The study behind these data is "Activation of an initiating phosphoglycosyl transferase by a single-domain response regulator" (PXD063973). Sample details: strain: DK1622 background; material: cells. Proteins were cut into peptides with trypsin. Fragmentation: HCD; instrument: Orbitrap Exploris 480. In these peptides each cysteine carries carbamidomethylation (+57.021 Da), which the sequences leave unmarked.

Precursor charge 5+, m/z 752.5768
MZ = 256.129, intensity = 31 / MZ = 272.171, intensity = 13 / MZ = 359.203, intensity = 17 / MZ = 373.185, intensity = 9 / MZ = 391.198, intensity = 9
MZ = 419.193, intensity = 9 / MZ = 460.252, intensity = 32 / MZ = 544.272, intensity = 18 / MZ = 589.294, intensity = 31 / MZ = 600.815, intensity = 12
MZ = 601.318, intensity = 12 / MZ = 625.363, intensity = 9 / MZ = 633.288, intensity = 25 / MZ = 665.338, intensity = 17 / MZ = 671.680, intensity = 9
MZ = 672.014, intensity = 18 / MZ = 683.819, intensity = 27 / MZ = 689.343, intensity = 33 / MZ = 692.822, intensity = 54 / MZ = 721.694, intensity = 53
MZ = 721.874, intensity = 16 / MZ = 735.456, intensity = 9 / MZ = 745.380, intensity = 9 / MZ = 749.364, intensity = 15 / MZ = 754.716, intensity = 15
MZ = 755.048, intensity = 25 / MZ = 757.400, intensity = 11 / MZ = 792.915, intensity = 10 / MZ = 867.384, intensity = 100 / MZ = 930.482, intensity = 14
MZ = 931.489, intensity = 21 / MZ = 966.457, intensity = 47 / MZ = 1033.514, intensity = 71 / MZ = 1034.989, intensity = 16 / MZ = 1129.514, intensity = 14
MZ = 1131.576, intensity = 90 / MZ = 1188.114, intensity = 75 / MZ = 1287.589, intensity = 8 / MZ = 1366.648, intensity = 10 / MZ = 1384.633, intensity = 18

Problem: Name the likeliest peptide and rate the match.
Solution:
- KKQDTTGQAEIELAAGHTGEPVLPGTYVDYETSPR - confident, 99%

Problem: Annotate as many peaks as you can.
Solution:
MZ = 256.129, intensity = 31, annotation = int(PGT) / MZ = 272.171, intensity = 13, annotation = y2 / MZ = 359.203, intensity = 17, annotation = y3 / MZ = 373.185, intensity = 9, annotation = n/a / MZ = 391.198, intensity = 9, annotation = n/a
MZ = 419.193, intensity = 9, annotation = int(PGTY) / MZ = 460.252, intensity = 32, annotation = y4 / MZ = 544.272, intensity = 18, annotation = b10++ / MZ = 589.294, intensity = 31, annotation = y5 / MZ = 600.815, intensity = 12, annotation = b11++
MZ = 601.318, intensity = 12, annotation = b11++ isotope / MZ = 625.363, intensity = 9, annotation = n/a / MZ = 633.288, intensity = 25, annotation = int(PGTYVD) / MZ = 665.338, intensity = 17, annotation = b12++ / MZ = 671.680, intensity = 9, annotation = n/a
MZ = 672.014, intensity = 18, annotation = n/a / MZ = 683.819, intensity = 27, annotation = y12-H2O++ / MZ = 689.343, intensity = 33, annotation = b20+++ / MZ = 692.822, intensity = 54, annotation = y12++ / MZ = 721.694, intensity = 53, annotation = b21+++
MZ = 721.874, intensity = 16, annotation = b13++ / MZ = 735.456, intensity = 9, annotation = n/a / MZ = 745.380, intensity = 9, annotation = n/a / MZ = 749.364, intensity = 15, annotation = y13++ / MZ = 754.716, intensity = 15, annotation = b22+++
MZ = 755.048, intensity = 25, annotation = b22+++ isotope / MZ = 757.400, intensity = 11, annotation = b14++ / MZ = 792.915, intensity = 10, annotation = b15++ / MZ = 867.384, intensity = 100, annotation = y7 / MZ = 930.482, intensity = 14, annotation = n/a
MZ = 931.489, intensity = 21, annotation = n/a / MZ = 966.457, intensity = 47, annotation = y8 / MZ = 1033.514, intensity = 71, annotation = b20++ / MZ = 1034.989, intensity = 16, annotation = n/a / MZ = 1129.514, intensity = 14, annotation = y9
MZ = 1131.576, intensity = 90, annotation = b22++ / MZ = 1188.114, intensity = 75, annotation = b23++ / MZ = 1287.589, intensity = 8, annotation = y11 / MZ = 1366.648, intensity = 10, annotation = n/a / MZ = 1384.633, intensity = 18, annotation = y12

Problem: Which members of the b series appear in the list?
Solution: b10, b11, b12, b13, b14, b15, b20, b21, b22 and b23.